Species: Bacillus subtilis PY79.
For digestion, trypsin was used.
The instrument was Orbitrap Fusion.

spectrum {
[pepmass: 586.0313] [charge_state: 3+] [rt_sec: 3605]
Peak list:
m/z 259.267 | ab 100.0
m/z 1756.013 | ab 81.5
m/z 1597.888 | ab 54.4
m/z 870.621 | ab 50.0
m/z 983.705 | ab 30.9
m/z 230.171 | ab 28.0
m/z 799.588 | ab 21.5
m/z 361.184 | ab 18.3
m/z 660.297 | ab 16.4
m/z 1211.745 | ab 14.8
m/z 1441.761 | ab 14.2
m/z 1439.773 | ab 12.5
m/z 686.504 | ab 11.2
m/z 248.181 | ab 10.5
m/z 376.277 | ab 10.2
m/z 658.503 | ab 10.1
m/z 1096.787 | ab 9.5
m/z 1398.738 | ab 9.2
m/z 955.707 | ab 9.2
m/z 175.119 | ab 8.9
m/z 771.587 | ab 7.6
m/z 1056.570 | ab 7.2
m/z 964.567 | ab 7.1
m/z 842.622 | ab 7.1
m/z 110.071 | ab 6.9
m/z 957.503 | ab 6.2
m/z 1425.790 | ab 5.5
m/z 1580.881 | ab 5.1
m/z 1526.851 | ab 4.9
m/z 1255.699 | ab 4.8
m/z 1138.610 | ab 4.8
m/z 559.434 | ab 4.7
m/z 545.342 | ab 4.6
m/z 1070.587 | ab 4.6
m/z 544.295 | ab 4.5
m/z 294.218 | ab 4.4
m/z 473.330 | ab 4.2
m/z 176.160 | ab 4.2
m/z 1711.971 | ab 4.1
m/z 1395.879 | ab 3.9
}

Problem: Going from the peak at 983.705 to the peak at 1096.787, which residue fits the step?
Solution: Subtraction gives 113.082, which matches the residue mass of leucine or isoleucine (L/I) (113.084).

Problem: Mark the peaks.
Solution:
175.119	y1
361.184	y3
660.297	y6
957.503	y9
1070.587	y10
294.218	b1^2+
686.504	b2
799.588	b3
870.621	b4
983.705	b5
1096.787	b6
559.434	a1
658.503	a2
771.587	a3
842.622	a4
955.707	a5
230.171	cleaved tag

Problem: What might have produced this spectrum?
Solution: [TMT6plex]-K[TMT6plex]VLAIIPSN[Deamidated]GER
Posterior probability: 0.98